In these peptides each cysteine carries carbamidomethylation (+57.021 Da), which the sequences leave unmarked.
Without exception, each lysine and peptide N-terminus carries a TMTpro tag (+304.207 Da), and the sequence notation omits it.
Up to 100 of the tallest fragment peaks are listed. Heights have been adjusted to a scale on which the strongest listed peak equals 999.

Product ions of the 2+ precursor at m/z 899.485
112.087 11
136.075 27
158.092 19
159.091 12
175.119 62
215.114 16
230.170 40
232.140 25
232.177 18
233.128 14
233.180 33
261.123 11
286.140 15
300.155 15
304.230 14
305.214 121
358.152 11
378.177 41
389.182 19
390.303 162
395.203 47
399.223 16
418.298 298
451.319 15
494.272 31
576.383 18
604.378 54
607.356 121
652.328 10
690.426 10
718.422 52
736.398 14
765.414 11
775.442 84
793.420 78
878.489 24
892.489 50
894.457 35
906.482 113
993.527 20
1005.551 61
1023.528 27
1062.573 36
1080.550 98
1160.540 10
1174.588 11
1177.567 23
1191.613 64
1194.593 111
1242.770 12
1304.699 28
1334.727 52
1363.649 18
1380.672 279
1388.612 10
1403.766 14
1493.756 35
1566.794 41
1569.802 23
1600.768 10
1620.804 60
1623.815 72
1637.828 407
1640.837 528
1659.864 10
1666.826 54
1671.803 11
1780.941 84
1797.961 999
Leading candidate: IWNGMVGELVYGR
Chance of being right: 0.99
Chemical formula: C76[13C]7H129N19[15N]2O21S
Monoisotopic mass: 1796.9568 Da
Share of listed intensity explained: 67%
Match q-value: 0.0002
Source protein: Glutamate receptor 3 (Gria3, P19492)
Protein's organism: Rattus norvegicus
Neutral mass: 1796.955 Da
Stretches of unproven order: none
Annotated peaks: y1 +R (175.119), y2 +G (232.140), y3 +Y (395.203), y4 +V (494.272), y5 +L (607.356), y6 +E (736.398), y7 +G (793.420), y8 +V (892.489), y9 +M (1023.528), y10 +G (1080.550), y11 +N (1194.593), y12 +W (1380.672), b1 +I (418.298), b2 +W (604.378), b3 +N (718.422), b4 +G (775.442), b5 +M (906.482), b6 +V (1005.551), b7 +G (1062.573), b8 +E (1191.613), b9 +L (1304.699), b10 +V (1403.766), y1-NH3 (158.092), y2-NH3 (215.114), y3-NH3 (378.177), y11-NH3 (1177.567), y12-NH3 (1363.649), b8-NH3 (1174.588), a1 (390.303), a2 (576.383), a3 (690.426), a5 (878.489), precursor (1797.961), internal-VGE (286.140), internal-GEL (300.155), internal-WNG (358.152), internal-VGEL (399.223), imm. R-NH3 (112.087), imm. Y (136.075), imm. W (159.091), tag ion (305.214)

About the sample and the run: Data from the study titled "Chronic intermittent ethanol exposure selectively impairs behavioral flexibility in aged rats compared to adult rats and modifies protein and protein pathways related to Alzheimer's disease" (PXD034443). Species: Rattus norvegicus. Sample details: material: hippocampus; time: aged (70 weeks old at start); tmt mix: ethanol gavage and water gavage rats; fraction: 16. The digesting enzyme was trypsin. Spectra from Q Exactive HF.